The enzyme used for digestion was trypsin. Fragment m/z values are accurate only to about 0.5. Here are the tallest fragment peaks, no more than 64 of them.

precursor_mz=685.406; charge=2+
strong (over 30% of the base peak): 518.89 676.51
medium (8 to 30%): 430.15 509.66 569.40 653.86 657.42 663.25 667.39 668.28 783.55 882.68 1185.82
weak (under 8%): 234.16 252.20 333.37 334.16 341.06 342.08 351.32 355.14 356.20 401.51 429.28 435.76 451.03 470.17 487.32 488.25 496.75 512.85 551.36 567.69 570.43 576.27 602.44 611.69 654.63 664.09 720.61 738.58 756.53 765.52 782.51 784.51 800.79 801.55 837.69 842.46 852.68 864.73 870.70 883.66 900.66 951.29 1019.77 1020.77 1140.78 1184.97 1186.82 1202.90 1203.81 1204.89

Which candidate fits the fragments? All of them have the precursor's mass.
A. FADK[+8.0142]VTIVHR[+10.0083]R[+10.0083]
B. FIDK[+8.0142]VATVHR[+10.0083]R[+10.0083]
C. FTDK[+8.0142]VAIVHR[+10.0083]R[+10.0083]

Answer: A

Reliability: 0.99
Identified fragments:
mz,ion
518.89,y8++
676.51,p-H2O++
783.55,b7
569.40,b5
1185.82,b10
882.68,b8
801.55,y6
551.36,b5-H2O
1186.82,b10 M+1
488.25,y3
451.03,y7++
765.52,b7-H2O
900.66,y7
401.51,y6++
351.32,y2